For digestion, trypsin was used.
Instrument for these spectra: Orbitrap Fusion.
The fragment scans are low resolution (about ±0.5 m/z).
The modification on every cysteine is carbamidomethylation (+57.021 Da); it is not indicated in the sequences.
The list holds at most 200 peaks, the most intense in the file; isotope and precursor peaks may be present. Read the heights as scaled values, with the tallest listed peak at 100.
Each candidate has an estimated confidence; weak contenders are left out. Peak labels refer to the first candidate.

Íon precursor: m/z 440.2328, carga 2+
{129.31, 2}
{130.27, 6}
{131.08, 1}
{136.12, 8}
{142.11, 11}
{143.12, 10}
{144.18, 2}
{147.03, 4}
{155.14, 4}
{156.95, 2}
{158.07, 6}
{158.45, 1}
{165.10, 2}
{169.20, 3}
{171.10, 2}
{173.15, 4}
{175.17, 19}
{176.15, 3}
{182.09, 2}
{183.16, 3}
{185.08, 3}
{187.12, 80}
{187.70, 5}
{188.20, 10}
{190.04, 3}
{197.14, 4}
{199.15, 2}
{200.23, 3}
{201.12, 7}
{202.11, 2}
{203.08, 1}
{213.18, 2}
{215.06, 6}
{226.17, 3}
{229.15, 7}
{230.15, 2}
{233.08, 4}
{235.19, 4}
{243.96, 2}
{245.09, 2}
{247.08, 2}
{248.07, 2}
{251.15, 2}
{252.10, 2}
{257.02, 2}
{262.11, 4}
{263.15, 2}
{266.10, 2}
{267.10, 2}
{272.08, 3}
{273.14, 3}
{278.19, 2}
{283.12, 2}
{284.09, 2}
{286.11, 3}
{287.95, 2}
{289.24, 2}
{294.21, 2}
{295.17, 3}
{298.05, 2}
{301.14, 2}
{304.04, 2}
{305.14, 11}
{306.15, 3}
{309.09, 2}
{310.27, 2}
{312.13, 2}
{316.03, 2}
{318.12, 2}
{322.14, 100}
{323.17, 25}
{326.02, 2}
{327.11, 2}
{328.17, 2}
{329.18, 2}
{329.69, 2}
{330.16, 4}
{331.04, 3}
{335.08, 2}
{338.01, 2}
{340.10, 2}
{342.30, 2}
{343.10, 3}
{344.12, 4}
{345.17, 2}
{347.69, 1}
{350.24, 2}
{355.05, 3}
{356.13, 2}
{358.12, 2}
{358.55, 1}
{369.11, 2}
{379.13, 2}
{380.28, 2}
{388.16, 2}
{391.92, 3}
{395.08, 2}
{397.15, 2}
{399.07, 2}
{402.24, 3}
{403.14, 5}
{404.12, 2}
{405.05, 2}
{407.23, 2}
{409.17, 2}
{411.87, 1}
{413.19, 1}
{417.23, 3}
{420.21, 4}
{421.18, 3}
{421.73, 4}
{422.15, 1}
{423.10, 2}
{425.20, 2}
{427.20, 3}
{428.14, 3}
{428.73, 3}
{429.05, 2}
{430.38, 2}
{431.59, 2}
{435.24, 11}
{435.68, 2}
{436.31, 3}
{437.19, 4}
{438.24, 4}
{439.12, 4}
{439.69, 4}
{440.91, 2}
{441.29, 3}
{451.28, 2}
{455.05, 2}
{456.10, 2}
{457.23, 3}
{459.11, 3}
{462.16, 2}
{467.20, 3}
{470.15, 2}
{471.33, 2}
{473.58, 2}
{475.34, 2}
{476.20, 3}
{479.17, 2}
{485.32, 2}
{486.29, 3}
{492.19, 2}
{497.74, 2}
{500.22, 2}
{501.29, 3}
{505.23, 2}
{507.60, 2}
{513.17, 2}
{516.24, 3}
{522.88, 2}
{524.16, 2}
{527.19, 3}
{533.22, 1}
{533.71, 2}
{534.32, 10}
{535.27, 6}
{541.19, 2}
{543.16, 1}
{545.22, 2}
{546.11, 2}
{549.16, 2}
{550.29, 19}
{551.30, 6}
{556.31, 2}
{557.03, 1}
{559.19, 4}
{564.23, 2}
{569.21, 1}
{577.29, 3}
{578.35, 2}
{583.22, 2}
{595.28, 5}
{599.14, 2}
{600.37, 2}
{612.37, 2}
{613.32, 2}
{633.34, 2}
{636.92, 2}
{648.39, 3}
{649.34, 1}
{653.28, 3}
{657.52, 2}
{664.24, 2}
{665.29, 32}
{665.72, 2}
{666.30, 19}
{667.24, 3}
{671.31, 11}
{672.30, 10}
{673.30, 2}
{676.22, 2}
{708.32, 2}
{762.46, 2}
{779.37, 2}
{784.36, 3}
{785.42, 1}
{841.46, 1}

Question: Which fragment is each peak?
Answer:
* 175.17 = y1 +R
* 322.14 = y2 +F
* 437.19 = y3 +D
* 550.29 = y4 +L
* 665.29 = y5 +D
* 215.06 = b2 +TI
* 330.16 = b3 +D
* 158.07 = y1-NH3
* 305.14 = y2-NH3
* 197.14 = b2-H2O
* 425.20 = b4-H2O
* 187.12 = a2
* 551.30 = y4 M+1

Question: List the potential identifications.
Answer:
* TIDLDFR (0.98)

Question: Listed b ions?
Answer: b2 and b3.

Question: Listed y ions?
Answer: y1, y2, y3, y4 and y5.

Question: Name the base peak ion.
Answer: Ion y2 is the peak at m/z 322.14: the last 2 residues (FR), charge 1+.

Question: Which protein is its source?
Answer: Sulfotransferase (Tery_3140, Q10ZQ4), residues 386 to 392.